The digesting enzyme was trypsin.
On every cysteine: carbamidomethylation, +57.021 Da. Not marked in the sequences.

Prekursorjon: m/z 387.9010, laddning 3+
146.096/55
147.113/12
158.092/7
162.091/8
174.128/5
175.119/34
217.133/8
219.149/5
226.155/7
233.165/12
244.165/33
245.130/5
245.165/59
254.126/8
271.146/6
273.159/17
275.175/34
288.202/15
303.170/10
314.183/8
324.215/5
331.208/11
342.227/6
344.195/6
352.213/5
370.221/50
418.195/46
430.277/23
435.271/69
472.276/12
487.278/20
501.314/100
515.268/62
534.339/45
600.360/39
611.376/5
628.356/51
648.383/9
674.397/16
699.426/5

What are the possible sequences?
NRPFLVFIR
Reliability: very strong, 99%

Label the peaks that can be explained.
158.092 = y(1)-NH3 | 175.119 = y(1) | 254.126 = b(2)-NH3 | 288.202 = y(2) | 324.215 = y(5)^2 | 435.271 = y(3) | 487.278 = a(4) | 515.268 = b(4) | 534.339 = y(4) | 600.360 = a(5) | 628.356 = b(5)

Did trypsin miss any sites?
Count: 0.

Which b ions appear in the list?
b4 and b5.